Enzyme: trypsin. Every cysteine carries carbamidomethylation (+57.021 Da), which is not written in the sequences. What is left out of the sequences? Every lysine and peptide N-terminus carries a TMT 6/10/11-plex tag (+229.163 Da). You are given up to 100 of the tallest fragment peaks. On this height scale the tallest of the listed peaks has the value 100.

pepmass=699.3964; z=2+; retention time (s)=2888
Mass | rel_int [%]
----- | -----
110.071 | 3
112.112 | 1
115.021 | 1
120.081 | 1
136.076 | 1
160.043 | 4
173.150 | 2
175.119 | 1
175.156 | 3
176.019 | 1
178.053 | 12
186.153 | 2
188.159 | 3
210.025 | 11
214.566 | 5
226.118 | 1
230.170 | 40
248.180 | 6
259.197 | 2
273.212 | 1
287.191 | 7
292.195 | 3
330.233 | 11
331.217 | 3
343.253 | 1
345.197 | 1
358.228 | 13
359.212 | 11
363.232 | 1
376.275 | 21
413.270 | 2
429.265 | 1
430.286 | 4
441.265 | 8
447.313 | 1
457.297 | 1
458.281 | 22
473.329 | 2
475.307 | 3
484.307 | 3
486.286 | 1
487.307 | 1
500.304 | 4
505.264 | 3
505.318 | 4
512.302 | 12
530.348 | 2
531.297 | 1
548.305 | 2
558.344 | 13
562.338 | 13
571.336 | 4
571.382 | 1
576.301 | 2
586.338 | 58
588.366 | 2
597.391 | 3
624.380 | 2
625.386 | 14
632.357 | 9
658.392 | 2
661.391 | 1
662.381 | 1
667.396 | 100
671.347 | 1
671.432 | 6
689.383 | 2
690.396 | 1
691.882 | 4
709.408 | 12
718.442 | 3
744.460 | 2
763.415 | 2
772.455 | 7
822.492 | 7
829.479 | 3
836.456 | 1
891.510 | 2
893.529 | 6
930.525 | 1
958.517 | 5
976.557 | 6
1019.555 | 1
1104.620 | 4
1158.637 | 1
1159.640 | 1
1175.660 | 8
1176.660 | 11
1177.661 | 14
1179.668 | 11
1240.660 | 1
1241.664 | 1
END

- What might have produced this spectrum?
  GAM(ox)ALFGEK
Probability: 99%

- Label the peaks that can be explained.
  {"667.396": "precursor-CH4SO 2+", "230.170": "tag ion", "376.275": "y1", "625.386": "b5-CH4SO", "562.338": "y3", "358.228": "b2", "709.408": "y4", "512.302": "b4-CH4SO", "330.233": "a2", "441.265": "b3-CH4SO", "822.492": "y5", "287.191": "b1", "772.455": "b6-CH4SO", "893.529": "y6", "958.517": "b8-CH4SO", "505.318": "y2", "829.479": "b7-CH4SO", "505.264": "b3", "548.305": "a4", "576.301": "b4", "259.197": "a1", "689.383": "b5", "120.081": "immonium F", "836.456": "b6", "487.307": "y2-H2O", "661.391": "a5", "690.396": "precursor-H2O 2+"}

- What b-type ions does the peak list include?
  b1, b2, b3, b4, b5 and b6.